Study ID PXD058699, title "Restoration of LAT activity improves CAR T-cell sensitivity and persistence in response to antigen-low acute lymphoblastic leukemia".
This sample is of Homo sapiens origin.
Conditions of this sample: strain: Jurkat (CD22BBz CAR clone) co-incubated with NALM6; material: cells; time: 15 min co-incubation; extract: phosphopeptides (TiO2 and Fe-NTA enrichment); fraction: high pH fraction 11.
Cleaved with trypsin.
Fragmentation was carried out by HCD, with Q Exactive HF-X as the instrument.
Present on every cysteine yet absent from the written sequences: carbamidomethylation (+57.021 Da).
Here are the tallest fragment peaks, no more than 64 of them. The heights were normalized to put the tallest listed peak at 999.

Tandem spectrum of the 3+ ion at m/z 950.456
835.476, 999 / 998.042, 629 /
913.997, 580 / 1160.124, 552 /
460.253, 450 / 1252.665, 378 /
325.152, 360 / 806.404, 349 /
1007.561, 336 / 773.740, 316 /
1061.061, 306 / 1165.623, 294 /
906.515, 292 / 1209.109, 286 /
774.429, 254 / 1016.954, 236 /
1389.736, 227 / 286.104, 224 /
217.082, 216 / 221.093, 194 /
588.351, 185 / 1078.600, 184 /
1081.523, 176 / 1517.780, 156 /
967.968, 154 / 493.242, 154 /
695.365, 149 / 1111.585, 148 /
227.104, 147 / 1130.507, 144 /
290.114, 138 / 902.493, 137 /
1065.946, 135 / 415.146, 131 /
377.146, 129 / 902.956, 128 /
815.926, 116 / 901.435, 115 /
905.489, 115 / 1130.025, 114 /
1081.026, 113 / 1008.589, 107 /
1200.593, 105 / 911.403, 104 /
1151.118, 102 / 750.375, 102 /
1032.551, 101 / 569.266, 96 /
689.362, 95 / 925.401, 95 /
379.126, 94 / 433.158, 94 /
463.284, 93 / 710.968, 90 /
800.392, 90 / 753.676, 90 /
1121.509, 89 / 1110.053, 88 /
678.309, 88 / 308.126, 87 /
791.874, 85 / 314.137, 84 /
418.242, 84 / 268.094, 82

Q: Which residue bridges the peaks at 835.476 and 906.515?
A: The two peaks differ by 71.039; this matches alanine (A), residue mass 71.037.

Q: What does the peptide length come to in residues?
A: 28 amino acid residues.

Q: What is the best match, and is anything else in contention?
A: ESSEPTGS[Phospho]PAPVIQHSSATAPSNGLSVR[Label:13C(6)]
Confidence: confident

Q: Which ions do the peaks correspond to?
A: b2 = 217.082; EP internal = 227.104; b3-H2O = 286.104; SEP internal = 314.137; b4-H2O = 415.146; y8^2 = 418.242; b4 = 433.158; y14^2 = 695.365; y8 = 835.476; y18-NH3^2 = 905.489; y9 = 906.515; y18^2 = 913.997; b10-H3PO4 = 925.401; y20^2 = 998.042; y10 = 1007.561; y21-H3PO4^2 = 1032.551; y22-H3PO4^2 = 1061.061; y11 = 1078.600; y22^2 = 1110.053; y23-H3PO4^2 = 1111.585; b12-H3PO4 = 1121.509; y24-H3PO4^2 = 1160.124; y12 = 1165.623; y24-NH3^2 = 1200.593; y24^2 = 1209.109; y13 = 1252.665; y14 = 1389.736; y15 = 1517.780

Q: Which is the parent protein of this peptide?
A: Cyclic AMP-dependent transcription factor ATF-7 (ATF7, P17544), residues 416 to 443.

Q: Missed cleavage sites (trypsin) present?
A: It has none.

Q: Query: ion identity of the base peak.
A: Ion: y8. m/z: 835.476. Corresponds to the last 8 residues (PSNGLSVR), charge 1+.